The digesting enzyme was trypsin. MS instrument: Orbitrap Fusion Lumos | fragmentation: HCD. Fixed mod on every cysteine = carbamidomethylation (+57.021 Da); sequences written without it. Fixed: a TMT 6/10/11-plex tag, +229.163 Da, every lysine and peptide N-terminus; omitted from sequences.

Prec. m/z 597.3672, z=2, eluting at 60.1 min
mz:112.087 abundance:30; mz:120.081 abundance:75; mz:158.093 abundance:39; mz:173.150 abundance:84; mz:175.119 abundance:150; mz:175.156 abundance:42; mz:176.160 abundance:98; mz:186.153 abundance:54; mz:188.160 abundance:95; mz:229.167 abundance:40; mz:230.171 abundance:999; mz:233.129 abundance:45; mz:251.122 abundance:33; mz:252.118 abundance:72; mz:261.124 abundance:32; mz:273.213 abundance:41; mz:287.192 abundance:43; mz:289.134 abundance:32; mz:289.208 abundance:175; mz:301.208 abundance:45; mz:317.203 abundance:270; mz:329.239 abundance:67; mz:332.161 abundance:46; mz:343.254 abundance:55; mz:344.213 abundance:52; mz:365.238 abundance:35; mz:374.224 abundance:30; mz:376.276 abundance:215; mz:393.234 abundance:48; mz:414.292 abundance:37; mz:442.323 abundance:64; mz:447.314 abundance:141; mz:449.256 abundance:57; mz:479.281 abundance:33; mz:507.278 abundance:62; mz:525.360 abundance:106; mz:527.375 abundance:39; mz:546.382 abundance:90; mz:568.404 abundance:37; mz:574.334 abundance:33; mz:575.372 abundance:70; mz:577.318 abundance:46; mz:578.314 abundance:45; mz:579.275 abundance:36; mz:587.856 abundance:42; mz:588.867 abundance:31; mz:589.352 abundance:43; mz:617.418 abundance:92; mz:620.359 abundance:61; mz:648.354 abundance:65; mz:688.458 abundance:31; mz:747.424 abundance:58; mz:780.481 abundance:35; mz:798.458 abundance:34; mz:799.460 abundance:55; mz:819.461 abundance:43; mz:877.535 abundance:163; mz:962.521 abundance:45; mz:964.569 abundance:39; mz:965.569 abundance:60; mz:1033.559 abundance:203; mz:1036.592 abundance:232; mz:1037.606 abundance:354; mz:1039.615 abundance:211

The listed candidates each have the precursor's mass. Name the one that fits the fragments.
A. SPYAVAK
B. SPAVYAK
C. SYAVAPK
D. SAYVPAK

Option A. Compare the matched b and y ions: 10 for A, 6 for B, 3 for C and 5 for D.

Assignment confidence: near certain
Fragment ions: 230.171: intact tag; 289.208: a1; 317.203: b1; 332.161: PYA internal; 376.276: y1; 447.314: y2; 546.382: y3; 577.318: b3; 617.418: y4; 620.359: a4; 648.354: b4; 747.424: b5; 780.481: y5; 877.535: y6